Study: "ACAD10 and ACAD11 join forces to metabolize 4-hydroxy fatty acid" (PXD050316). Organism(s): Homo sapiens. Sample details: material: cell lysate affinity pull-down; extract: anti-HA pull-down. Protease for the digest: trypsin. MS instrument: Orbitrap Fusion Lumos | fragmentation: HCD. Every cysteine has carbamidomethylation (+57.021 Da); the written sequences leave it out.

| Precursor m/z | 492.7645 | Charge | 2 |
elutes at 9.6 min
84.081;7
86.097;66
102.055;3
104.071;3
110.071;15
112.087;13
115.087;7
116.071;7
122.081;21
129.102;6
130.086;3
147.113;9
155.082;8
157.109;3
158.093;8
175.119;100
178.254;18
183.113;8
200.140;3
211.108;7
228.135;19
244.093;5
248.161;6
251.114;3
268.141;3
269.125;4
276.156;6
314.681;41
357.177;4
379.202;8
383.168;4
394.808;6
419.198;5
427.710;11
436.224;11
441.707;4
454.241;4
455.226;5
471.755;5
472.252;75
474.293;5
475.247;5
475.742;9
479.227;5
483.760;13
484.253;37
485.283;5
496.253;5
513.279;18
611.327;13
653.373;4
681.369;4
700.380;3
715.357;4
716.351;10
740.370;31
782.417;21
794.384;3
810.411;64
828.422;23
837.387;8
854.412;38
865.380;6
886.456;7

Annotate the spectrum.
| m/z | ion |
|---|---|
| 175.12 | y1 +R |
| 472.25 | y4 +PAE |
| 314.68 | y5^2 +R |
| 379.20 | y6^2 +E |
| 436.22 | y7^2 +N |
| 228.14 | b2 +LN |
| 357.18 | b3 +E |
| 513.28 | b4 +R |
| 681.37 | b6 +PA |
| 810.41 | b7 +E |
| 157.11 | y1-H2O |
| 158.09 | y1-NH3 |
| 454.24 | y4-H2O |
| 455.23 | y4-NH3 |
| 611.33 | y5-NH3 |
| 740.37 | y6-NH3 |
| 854.41 | y7-NH3 |
| 427.71 | y7-NH3^2 |
| 211.11 | b2-NH3 |
| 496.25 | b4-NH3 |
| 200.14 | a2 |
| 485.28 | a4 |
| 653.37 | a6 |
| 782.42 | a7 |
| 483.76 | parent-H2O^2 |
| 484.25 | parent-NH3^2 |
| 244.09 | NE internal |
| 86.10 | Imm-L/I |
| 102.06 | Imm-E |
| 112.09 | Imm-R-NH3 |

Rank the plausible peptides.
LNERPAER [almost certain, 99%]

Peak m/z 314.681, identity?
It is y5^2 at m/z 314.681: the last 5 residues (RPAER), charge 2+.

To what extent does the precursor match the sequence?
The calculated value is m/z 492.7647, and the resulting error is -0.4 ppm.

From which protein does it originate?
RNA cytidine acetyltransferase (NAT10, Q9H0A0), residues 698 to 705.

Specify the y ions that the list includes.
y1, y4, y5, y6 and y7.